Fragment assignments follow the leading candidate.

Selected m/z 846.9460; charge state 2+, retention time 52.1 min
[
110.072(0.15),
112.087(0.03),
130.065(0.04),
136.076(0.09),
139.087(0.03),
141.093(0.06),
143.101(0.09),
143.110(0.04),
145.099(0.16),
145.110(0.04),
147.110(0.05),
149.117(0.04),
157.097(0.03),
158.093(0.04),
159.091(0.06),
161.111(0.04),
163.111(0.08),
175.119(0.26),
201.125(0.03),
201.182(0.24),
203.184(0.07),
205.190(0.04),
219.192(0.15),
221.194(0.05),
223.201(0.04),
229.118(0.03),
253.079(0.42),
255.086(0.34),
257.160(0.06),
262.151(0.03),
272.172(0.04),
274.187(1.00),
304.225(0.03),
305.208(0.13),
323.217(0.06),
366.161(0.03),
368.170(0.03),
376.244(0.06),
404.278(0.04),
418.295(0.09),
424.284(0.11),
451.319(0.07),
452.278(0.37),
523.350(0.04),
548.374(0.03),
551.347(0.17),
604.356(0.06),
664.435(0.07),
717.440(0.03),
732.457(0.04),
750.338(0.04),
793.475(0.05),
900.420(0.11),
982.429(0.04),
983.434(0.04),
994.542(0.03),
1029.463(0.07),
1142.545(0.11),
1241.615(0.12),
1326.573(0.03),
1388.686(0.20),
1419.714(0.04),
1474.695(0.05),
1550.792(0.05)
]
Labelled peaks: y1 at 175.119, y2 at 274.187, y8 at 900.420, y9 at 1029.463, y10 at 1142.545, y11 at 1241.615, b1 at 452.278, b2 at 551.347, b3 at 664.435, b4 at 793.475, b7 at 994.542, b10 at 1419.714, y1-NH3 at 158.093, y2-NH3 at 257.160, a1 at 424.284, a2 at 523.350, R-NH3 immonium at 112.087, Y immonium at 136.076
Peptide: [iTRAQ8plex]-FVLEGSGYFDVR
Conf.: very high
Mods: an iTRAQ 8-plex tag on the N-terminus; Molecular formula: C72[13C]7H117N18[15N]O22; Calculated monoisotopic mass: 1691.8826 Da; Mass error: -3.0 ppm; Intensity explained: 44%; Species: Penaeus vannamei; Measured neutral mass: 1691.877 Da

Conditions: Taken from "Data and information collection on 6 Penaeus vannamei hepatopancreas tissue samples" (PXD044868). Organism(s): Penaeus vannamei. The sample was digested using trypsin. Data acquired on Q Exactive HF.